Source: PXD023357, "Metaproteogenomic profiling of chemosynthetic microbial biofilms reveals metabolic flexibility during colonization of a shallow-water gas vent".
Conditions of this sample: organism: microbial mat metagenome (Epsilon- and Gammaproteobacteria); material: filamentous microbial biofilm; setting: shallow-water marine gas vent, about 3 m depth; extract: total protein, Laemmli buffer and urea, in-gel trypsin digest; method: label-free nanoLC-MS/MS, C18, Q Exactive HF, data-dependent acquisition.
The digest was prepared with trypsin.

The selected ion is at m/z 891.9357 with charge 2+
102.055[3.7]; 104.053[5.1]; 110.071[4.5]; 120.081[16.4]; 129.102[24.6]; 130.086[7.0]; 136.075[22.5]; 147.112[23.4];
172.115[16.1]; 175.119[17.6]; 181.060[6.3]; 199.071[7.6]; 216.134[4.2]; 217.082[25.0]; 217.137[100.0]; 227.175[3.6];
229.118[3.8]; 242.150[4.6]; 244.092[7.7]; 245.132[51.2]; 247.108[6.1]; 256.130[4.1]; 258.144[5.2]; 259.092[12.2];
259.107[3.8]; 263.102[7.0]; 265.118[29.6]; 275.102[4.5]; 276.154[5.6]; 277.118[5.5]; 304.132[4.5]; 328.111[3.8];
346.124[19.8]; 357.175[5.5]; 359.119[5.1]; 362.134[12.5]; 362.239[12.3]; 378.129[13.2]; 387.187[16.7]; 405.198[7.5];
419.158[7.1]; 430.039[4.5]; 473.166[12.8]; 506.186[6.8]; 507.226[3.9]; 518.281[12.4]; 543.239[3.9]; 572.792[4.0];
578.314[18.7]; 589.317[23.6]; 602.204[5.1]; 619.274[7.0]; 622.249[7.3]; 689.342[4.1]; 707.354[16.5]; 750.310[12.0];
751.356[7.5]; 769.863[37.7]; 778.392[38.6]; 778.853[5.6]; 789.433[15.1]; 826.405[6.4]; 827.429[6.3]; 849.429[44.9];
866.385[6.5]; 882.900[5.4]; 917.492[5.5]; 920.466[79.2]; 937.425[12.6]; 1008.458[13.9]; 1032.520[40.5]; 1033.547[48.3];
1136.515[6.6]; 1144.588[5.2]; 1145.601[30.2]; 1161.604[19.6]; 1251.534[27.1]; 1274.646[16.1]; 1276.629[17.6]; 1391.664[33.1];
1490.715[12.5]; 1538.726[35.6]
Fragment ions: a2 (217.137); y9 (920.466); b2 (245.132); y10 (1033.547); y8 (849.429); y7 (778.392); y14^2 (769.863); y14 (1538.726); y13 (1391.664); internal-ES (217.082); y1-H2O (129.102); y1 (147.112); internal-ESE (346.124); y11 (1161.604); y5 (578.314); y12 (1276.629); y6 (707.354); imm F (120.081); internal-FDD (378.129); y3 (362.239); b6 (750.310); internal-DQ (244.092); internal-ES-H2O (199.071); b5 (622.249); y1-NH3 (130.086); internal-FD (263.102); internal-FDDQ (506.186); y15^2 (826.405); internal-DQL (357.175); y11-NH3 (1144.588); internal-DDQ (359.119); imm M (104.053); internal-QL (242.150); internal-SK (216.134); y6-H2O (689.342); y11-NH3^2 (572.792); b4 (507.226); internal-ESE-H2O (328.111); imm E (102.055)
Possible sequences: {"MIFDDQLAAAESESKK": 0.99}
Mods: none | Theoretical neutral mass: 1781.8506 Da | Share of listed intensity explained: 62% | Cleavages seen: 13 of 15 | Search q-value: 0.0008 | Order taken from the database: S12-E13, S14-K15